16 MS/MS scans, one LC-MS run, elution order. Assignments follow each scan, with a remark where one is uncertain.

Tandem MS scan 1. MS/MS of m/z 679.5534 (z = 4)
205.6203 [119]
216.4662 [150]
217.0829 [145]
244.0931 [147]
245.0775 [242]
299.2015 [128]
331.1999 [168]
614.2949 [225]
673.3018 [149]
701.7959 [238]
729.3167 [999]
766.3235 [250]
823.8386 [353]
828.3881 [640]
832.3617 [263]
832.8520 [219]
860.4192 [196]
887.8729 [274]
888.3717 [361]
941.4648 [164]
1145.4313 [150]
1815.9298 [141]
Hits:
1. DEAKDEAKEEQEEDQLVDENSHK	90%
Mass error: +2.0 ppm; Cleavages seen: 8 of 22; Order not fixed by the main ion series: D1-E2, A3-E12, E19-K23
Fragment matches:
217.0829	a2
244.0931	int. DQ
245.0775	b2
614.2949	y5
701.7959	b12++
729.3167	y6
766.3235	b13++
823.8386	b14++
828.3881	y7
887.8729	b15++
888.3717	b15++ iso1
941.4648	y8

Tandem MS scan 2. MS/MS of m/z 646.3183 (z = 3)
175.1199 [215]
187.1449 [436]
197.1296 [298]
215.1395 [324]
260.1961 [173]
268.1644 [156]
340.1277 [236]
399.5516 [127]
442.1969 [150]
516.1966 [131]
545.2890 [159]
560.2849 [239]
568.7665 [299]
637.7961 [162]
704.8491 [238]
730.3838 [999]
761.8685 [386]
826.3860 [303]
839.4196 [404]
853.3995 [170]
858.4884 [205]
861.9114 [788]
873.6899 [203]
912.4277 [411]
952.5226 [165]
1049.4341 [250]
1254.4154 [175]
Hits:
1. ITAENSNDSFKPTSGNVR	90%
Mass error: +2.3 ppm; Cleavages seen: 8 of 17; Order not fixed by the main ion series: S6-F10, P12-V17
Fragment matches:
175.1199	y1
187.1449	a2
197.1296	b2-H2O
215.1395	b2
268.1644	b3-H2O
704.8491	y13++
730.3838	y7
761.8685	y14++
826.3860	y15++
853.3995	y16-NH3++
858.4884	y8
861.9114	y16++
912.4277	y17++

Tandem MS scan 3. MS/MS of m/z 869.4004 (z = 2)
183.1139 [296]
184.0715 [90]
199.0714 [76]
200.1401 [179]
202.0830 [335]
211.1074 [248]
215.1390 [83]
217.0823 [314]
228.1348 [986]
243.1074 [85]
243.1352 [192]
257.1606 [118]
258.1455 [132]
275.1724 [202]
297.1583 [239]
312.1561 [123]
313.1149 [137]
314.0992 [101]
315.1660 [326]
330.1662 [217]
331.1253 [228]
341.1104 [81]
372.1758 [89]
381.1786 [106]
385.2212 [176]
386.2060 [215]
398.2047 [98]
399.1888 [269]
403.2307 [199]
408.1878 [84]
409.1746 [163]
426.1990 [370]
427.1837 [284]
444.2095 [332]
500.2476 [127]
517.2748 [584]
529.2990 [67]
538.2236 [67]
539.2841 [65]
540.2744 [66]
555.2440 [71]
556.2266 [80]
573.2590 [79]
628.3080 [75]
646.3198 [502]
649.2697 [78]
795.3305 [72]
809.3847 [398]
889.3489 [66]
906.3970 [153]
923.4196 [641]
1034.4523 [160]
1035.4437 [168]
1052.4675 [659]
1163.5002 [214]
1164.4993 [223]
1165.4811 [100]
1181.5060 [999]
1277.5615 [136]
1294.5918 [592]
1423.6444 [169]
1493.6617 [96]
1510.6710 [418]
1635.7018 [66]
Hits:
1. LNSELEENYENQQK	99%
Mass error: +0.5 ppm; Cleavages seen: 11 of 13; Order not fixed by the main ion series: L1-N2, Q13-K14
Fragment matches:
184.0715	int. NS-H2O
199.0714	int. SE-H2O
200.1401	a2
202.0830	int. NS
211.1074	b2-NH3
215.1390	int. EL-CO
217.0823	int. SE
228.1348	b2
243.1074	int. NQ
243.1352	int. EL
257.1606	y2-H2O
258.1455	y2-NH3
275.1724	y2
297.1583	b3-H2O
312.1561	int. SEL-H2O
313.1149	int. NSE-H2O
315.1660	b3
330.1662	int. SEL
331.1253	int. NSE
372.1758	int. ELE
385.2212	y3-H2O
386.2060	y3-NH3
403.2307	y3
426.1990	b4-H2O
427.1837	b4-NH3
444.2095	b4
500.2476	y4-NH3
517.2748	y4
539.2841	b5-H2O
540.2744	b5-NH3
628.3080	y5-H2O
646.3198	y5
809.3847	y6
906.3970	y7-NH3
923.4196	y7
1034.4523	y8-H2O
1035.4437	y8-NH3
1052.4675	y8
1163.5002	y9-H2O
1164.4993	y9-H2O iso1
1181.5060	y9
1277.5615	y10-NH3
1294.5918	y10
1423.6444	y11
1510.6710	y12

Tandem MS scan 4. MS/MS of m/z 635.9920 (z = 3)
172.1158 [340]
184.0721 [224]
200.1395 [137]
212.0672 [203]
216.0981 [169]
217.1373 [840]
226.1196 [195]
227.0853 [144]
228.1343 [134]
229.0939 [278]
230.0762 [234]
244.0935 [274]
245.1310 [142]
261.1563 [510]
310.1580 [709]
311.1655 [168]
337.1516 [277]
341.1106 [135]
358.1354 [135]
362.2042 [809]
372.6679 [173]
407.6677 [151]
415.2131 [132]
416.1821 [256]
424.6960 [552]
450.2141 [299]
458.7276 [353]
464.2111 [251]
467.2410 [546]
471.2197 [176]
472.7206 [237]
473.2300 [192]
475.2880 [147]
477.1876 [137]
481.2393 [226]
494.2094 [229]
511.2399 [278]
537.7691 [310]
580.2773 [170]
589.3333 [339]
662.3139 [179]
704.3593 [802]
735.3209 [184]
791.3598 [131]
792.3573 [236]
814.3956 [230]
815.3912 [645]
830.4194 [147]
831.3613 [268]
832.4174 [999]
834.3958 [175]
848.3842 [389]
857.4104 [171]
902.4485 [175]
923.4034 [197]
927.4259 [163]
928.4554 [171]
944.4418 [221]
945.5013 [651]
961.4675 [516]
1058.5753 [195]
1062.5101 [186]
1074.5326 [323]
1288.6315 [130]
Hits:
1. NGSPTDIYILVNDSNKR	90%
Mass error: -2.6 ppm; Cleavages seen: 4 of 16; Order not fixed by the main ion series: N1-Y8, V11-N12, D13-R17
Fragment matches:
310.1580	y5++
815.3912	y7-NH3
832.4174	y7
857.4104	b16-H2O++
945.5013	y8
1058.5753	y9
1074.5326	b10

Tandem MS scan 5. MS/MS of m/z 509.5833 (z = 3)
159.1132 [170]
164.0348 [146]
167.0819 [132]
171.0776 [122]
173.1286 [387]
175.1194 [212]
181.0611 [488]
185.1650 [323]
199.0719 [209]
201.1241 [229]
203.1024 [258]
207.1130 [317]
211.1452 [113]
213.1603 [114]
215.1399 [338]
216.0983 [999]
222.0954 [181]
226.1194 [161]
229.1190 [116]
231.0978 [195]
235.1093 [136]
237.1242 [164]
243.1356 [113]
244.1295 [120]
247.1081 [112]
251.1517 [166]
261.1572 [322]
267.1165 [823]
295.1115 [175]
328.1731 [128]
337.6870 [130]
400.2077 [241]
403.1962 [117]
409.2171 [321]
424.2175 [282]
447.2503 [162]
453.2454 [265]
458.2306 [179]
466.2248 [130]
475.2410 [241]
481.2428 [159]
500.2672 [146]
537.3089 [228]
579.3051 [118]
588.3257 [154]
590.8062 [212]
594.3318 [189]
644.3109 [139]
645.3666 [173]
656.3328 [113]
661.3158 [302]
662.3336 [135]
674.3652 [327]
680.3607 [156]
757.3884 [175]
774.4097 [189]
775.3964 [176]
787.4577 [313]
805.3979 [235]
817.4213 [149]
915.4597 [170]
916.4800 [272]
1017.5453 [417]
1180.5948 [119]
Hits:
1. SQMYTELHIYNK	99%
Mass error: +3.0 ppm; Cleavages seen: 9 of 11; Order not fixed by the main ion series: S1-Q2, N11-K12
Fragment matches:
199.0719	b2-NH3
216.0983	b2
244.1295	y2-NH3
261.1572	y2
337.6870	y5++
424.2175	y3
481.2428	int. TELH
500.2672	y8-H2O++
537.3089	y4
590.8062	y9++
656.3328	y10++
674.3652	y5
787.4577	y6
916.4800	y7
1017.5453	y8
1180.5948	y9

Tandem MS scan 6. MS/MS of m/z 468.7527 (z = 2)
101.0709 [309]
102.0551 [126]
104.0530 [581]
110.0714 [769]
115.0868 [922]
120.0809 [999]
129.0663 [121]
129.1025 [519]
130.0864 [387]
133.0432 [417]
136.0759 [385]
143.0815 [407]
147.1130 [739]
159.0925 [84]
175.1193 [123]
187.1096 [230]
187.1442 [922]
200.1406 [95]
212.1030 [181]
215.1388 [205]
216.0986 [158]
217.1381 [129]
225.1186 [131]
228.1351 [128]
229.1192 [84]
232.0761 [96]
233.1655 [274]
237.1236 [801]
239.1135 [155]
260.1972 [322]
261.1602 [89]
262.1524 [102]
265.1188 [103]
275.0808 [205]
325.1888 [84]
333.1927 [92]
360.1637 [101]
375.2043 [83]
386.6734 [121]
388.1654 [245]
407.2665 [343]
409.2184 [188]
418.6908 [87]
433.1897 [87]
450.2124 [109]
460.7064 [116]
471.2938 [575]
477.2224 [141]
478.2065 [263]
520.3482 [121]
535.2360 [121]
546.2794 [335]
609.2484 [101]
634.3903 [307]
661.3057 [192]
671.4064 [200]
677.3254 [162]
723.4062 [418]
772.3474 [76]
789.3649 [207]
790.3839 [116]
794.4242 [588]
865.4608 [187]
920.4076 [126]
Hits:
1. AAC(cam)NIFLK	99%
Mass error: +1.0 ppm; Cleavages seen: 7 of 7; Order not fixed by the main ion series: none
Fragment matches:
115.0868	a2
120.0809	immonium F
129.1025	y1-H2O
130.0864	y1-NH3
133.0432	immonium C(cam)
143.0815	b2
147.1130	y1
260.1972	y2
375.2043	int. NIF
388.1654	int. C(cam)NI
407.2665	y3
520.3482	y4
535.2360	int. C(cam)NIF
634.3903	y5
794.4242	y6
865.4608	y7
Another precursor seems to contribute: QQTHMLDVMQDHFSR/4 at m/z 468.97, with y1 175.1193, y2 262.1524, y3 409.2184, y4 546.2794, y5 661.3057, y6 789.3649, y7 920.4076

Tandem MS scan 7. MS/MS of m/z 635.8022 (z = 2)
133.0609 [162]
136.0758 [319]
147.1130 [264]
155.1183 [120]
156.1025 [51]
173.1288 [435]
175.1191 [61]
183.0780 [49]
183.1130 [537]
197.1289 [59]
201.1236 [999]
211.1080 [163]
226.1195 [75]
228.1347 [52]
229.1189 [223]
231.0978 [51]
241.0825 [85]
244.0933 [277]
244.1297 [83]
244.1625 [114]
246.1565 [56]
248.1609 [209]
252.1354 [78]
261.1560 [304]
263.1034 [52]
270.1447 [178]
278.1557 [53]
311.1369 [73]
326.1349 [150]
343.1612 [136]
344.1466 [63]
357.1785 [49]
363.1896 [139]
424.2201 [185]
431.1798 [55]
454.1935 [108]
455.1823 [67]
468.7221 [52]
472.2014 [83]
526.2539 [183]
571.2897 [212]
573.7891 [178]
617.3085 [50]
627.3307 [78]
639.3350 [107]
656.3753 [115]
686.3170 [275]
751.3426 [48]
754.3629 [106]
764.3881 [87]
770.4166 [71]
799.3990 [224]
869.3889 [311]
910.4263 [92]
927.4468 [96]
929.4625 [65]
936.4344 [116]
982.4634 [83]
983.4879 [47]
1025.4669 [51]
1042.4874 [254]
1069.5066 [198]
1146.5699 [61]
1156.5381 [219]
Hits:
1. EVDQLDFYNK	99%
Mass error: +1.7 ppm; Cleavages seen: 8 of 9; Order not fixed by the main ion series: E1-V2
Fragment matches:
136.0758	immonium Y
147.1130	y1
201.1236	a2
211.1080	b2-H2O
229.1189	b2
244.0933	int. DQ
244.1297	y2-NH3
261.1560	y2
263.1034	int. DF
326.1349	b3-H2O
343.1612	int. VDQ
344.1466	b3
357.1785	int. DQL
424.2201	y3
454.1935	b4-H2O
455.1823	b4-NH3
472.2014	b4
571.2897	y4
686.3170	y5
799.3990	y6
910.4263	y7-NH3
1025.4669	y8-NH3
1042.4874	y8
Another precursor seems to contribute: EAQEESSPIGDHGTFFR/3 at m/z 636.29, with y1 175.1191, y5 627.3307, y6 764.3881, y8 936.4344, y10 1146.5699

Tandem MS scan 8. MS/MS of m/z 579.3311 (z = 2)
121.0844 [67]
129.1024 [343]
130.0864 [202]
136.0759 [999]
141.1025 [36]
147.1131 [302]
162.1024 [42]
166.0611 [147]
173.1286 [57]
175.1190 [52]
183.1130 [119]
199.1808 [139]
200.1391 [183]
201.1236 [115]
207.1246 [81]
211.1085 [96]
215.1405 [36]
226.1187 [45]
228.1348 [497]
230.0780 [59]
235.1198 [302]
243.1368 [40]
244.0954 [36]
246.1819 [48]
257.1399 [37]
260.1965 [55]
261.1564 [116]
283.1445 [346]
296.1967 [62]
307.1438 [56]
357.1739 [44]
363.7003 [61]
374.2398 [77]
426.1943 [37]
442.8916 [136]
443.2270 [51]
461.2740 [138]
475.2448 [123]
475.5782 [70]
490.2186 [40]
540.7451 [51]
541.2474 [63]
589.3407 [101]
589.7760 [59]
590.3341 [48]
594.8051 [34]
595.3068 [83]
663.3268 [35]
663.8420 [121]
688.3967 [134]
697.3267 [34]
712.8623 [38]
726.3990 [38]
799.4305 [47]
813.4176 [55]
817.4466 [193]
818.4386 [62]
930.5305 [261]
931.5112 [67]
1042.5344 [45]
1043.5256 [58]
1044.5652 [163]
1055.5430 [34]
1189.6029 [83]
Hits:
1. INIENISLNK	99%
Mass error: +2.1 ppm; Cleavages seen: 8 of 9; Order not fixed by the main ion series: N5-I6
Fragment matches:
129.1024	y1-H2O
130.0864	y1-NH3
147.1131	y1
200.1391	a2
211.1085	b2-NH3
228.1348	b2
261.1564	y2
374.2398	y3
461.2740	y4
688.3967	y6
799.4305	y7-H2O
817.4466	y7
930.5305	y8
1044.5652	y9

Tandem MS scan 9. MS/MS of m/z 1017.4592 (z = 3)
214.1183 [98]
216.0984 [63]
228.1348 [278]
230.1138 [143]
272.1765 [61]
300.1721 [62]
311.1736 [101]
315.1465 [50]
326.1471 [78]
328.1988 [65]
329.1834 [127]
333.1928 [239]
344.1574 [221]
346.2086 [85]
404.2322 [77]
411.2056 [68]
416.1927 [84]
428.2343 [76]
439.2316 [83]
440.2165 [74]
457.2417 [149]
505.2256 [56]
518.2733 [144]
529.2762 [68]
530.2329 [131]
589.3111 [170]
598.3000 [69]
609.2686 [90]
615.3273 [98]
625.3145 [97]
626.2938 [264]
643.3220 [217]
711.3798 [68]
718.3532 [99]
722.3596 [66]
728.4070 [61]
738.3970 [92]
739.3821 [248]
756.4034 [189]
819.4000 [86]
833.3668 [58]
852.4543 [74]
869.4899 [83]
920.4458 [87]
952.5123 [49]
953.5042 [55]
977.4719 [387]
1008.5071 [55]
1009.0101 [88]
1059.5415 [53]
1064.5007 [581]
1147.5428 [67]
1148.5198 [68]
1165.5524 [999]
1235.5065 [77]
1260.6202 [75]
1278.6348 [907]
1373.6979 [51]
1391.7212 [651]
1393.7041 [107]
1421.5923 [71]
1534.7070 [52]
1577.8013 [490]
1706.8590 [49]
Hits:
1. VNFDNSMLSEEHLLSVC(cam)ANYTYNSDK	60%
Fragment matches:
214.1183	b2
333.1928	a3
344.1574	b3-NH3
1235.5065	y10
1421.5923	y12
1534.7070	y13
Another precursor seems to contribute: INTQWLLTSGTTEANAWK/2 at m/z 1017.52, with b2 228.1348, b3 329.1834, y3 404.2322, b4 457.2417, y4 518.2733, y5 589.3111, b5 643.3220, y6 718.3532, b6 756.4034, y7 819.4000, b7 869.4899, y8 920.4458, y9 977.4719, y10 1064.5007, y11 1165.5524, y12 1278.6348, y13 1391.7212, y14 1577.8013

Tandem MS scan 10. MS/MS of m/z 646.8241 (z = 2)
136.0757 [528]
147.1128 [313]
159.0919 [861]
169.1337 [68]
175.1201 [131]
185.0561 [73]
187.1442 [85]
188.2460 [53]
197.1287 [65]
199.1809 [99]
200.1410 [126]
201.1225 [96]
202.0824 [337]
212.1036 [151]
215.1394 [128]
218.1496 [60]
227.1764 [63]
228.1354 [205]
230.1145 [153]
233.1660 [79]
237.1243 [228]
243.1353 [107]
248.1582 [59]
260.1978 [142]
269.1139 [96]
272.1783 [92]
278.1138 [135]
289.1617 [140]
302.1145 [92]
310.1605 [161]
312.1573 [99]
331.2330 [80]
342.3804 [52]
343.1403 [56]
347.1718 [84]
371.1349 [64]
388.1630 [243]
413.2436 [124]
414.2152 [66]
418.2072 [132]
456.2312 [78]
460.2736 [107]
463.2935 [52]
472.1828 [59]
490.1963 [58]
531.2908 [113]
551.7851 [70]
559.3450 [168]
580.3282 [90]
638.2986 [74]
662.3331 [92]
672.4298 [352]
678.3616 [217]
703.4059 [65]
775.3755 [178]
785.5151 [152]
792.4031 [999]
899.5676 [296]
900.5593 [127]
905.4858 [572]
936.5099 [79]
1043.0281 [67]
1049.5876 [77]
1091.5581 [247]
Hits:
1. SNWINFLENR	99%
Mass error: +2.1 ppm; Cleavages seen: 8 of 9; Order not fixed by the main ion series: S1-N2
Fragment matches:
159.0919	immonium W
175.1201	y1
185.0561	b2-NH3
200.1410	int. IN-CO
202.0824	b2
215.1394	int. LE-CO
228.1354	int. IN
243.1353	int. LE
289.1617	y2
371.1349	b3-NH3
388.1630	b3
414.2152	int. NWI
418.2072	y3
531.2908	y4
678.3616	y5
775.3755	y6-NH3
792.4031	y6
905.4858	y7
1091.5581	y8

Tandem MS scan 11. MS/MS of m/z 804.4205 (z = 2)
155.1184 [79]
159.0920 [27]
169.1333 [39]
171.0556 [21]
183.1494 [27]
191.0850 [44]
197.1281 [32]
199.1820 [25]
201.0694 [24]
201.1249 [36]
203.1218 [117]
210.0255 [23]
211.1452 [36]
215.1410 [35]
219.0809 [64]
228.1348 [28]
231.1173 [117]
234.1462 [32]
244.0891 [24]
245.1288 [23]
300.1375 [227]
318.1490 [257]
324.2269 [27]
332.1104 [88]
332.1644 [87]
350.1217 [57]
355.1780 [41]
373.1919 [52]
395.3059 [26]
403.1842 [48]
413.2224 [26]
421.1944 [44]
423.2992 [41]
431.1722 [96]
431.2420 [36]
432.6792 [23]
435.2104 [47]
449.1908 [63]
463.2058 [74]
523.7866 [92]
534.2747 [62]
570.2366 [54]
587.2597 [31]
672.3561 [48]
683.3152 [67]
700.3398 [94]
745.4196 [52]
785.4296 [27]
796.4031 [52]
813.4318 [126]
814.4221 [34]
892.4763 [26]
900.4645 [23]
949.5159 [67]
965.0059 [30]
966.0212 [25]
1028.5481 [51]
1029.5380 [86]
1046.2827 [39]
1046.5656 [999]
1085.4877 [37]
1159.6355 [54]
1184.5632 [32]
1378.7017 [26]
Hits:
1. VMSMIPGFGNNLISK	99%
Mass error: +3.3 ppm; Cleavages seen: 8 of 14; Order not fixed by the main ion series: V1-M2, G9-I13, S14-K15
Fragment matches:
183.1494	int. IP-CO
191.0850	int. MS-CO
201.0694	int. MS-H2O
201.1249	int. IS
203.1218	a2
211.1452	int. IP
219.0809	int. MS
228.1348	int. NL
231.1173	b2
234.1462	y2
300.1375	b3-H2O
318.1490	b3
332.1104	int. MSM-H2O
332.1644	int. SMI
350.1217	int. MSM
421.1944	a4
431.1722	b4-H2O
449.1908	b4
463.2058	int. MSMI
523.7866	y10++
587.2597	int. PGFGNN
745.4196	y7
892.4763	y8
949.5159	y9
1028.5481	y10-H2O
1029.5380	y10-NH3
1046.5656	y10
1159.6355	y11

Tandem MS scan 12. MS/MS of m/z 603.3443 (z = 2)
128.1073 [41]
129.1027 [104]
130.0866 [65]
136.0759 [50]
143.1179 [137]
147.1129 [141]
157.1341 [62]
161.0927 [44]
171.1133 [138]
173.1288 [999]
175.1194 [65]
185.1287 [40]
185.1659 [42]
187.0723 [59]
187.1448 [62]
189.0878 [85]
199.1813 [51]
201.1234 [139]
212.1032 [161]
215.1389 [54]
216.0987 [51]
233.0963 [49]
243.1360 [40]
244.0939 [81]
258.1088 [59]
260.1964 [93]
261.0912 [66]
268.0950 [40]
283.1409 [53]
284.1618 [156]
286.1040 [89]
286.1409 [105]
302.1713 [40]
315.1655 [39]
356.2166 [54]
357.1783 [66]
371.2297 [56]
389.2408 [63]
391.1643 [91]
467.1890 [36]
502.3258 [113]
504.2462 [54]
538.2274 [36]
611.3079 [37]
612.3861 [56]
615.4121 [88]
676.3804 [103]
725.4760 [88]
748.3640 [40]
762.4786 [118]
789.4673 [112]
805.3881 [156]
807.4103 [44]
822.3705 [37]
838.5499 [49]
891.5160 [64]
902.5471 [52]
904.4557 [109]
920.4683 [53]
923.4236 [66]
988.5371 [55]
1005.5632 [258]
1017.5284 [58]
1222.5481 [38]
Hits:
1. SINEFLLELK	99%
Mass error: +3.1 ppm; Cleavages seen: 8 of 9; Order not fixed by the main ion series: S1-I2
Fragment matches:
129.1027	y1-H2O
130.0866	y1-NH3
147.1129	y1
173.1288	a2
201.1234	b2
260.1964	y2
315.1655	b3
356.2166	int. LLE
357.1783	int. INE
371.2297	y3-H2O
389.2408	y3
391.1643	int. NEF
502.3258	y4
504.2462	int. INEF
615.4121	y5
762.4786	y6
891.5160	y7
988.5371	y8-NH3
1005.5632	y8

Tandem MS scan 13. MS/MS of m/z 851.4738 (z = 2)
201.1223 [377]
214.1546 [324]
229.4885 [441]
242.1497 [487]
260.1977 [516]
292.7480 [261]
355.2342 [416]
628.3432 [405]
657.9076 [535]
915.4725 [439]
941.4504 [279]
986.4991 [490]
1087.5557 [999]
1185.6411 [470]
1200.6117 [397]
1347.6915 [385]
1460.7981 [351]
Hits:
1. QLLFLTATWPEQVR	90%
Mass error: +4.7 ppm; Cleavages seen: 6 of 13; Order not fixed by the main ion series: Q1-L2, F4-L5, T8-W9, P10-R14
Fragment matches:
214.1546	a2
242.1497	b2
355.2342	b3
628.3432	y5
915.4725	y7
986.4991	y8
1087.5557	y9
1347.6915	y11
1460.7981	y12

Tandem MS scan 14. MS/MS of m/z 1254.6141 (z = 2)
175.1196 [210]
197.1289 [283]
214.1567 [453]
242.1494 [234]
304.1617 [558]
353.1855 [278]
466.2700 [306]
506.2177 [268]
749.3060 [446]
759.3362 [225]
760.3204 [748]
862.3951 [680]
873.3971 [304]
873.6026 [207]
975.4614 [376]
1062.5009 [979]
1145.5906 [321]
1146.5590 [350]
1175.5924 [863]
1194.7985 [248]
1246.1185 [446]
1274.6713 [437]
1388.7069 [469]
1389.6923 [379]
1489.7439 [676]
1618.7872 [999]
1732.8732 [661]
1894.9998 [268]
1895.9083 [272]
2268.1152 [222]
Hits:
1. QIEENYLETNVLSLLNESDER	99%
Mass error: +4.3 ppm; Cleavages seen: 13 of 20; Order not fixed by the main ion series: Q1-I2, E3-L7, N16-E17, S18-D19
Fragment matches:
175.1196	y1
214.1567	a2
242.1494	b2
304.1617	y2
353.1855	b3-H2O
506.2177	y4
749.3060	y6
759.3362	b6-H2O
760.3204	b6-NH3
862.3951	y7
873.3971	b7-NH3
975.4614	y8
1062.5009	y9
1175.5924	y10
1246.1185	p-NH3++
1274.6713	y11
1388.7069	y12
1489.7439	y13
1618.7872	y14

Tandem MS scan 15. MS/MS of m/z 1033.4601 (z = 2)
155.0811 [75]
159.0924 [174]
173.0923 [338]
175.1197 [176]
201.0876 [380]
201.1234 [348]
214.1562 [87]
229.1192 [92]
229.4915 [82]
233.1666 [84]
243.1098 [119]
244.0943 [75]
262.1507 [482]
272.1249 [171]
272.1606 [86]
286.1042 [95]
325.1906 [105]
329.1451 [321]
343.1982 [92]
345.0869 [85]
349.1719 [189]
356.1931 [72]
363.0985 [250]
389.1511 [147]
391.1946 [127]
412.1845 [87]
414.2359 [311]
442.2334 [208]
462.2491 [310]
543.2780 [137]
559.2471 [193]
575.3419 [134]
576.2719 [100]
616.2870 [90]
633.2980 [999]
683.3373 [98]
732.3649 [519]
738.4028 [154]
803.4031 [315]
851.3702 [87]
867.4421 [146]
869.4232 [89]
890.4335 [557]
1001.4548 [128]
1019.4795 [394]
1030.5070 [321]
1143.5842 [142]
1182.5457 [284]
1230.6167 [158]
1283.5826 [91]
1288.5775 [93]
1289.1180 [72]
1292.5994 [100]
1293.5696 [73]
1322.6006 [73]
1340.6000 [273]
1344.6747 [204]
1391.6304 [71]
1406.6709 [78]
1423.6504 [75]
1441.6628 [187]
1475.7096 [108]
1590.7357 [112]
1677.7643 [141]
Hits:
1. DIC(cam)SDMNSIYEYILSDK	99%
Mass error: +1.8 ppm; Cleavages seen: 13 of 16; Order not fixed by the main ion series: D1-I2, S15-K17
Fragment matches:
201.1234	a2
229.1192	b2
345.0869	int. C(cam)SD-H2O
349.1719	y3
363.0985	int. C(cam)SD
389.1511	b3
462.2491	y4
575.3419	y5
738.4028	y6
867.4421	y7
1030.5070	y8
1143.5842	y9
1230.6167	y10
1344.6747	y11
1475.7096	y12
1590.7357	y13
1677.7643	y14

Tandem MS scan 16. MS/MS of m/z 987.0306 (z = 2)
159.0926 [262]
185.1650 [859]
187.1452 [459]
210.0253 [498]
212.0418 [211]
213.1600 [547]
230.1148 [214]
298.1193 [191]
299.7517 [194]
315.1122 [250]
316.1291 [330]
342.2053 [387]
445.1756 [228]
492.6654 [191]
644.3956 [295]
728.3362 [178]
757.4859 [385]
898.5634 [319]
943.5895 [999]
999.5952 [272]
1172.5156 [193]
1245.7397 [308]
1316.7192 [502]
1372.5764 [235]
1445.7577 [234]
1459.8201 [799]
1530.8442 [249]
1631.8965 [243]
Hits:
1. LVEWENC(cam)VSVIEAAILK	90%
Mass error: +6.4 ppm; Cleavages seen: 7 of 16; Order not fixed by the main ion series: L1-V2, N6-V8, S9-V10, E12-K17
Fragment matches:
159.0926	immonium W
185.1650	a2
213.1600	b2
298.1193	int. EW-H2O
316.1291	int. EW
342.2053	b3
445.1756	int. EWE
644.3956	y6
757.4859	y7
943.5895	y9
1316.7192	y12
1445.7577	y13

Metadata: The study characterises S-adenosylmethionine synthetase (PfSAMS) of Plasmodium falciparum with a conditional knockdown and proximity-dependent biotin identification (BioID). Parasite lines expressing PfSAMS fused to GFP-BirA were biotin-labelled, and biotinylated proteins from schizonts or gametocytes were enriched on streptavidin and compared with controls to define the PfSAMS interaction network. Sample conditions: organism: Plasmodium falciparum; strain: NF54; extract: streptavidin pull-down of biotinylated proteins; method: nanoLC-MS/MS Orbitrap Exploris 480 DDA positive mode. The enzyme used for digestion was trypsin. Ion dissociation was performed by HCD.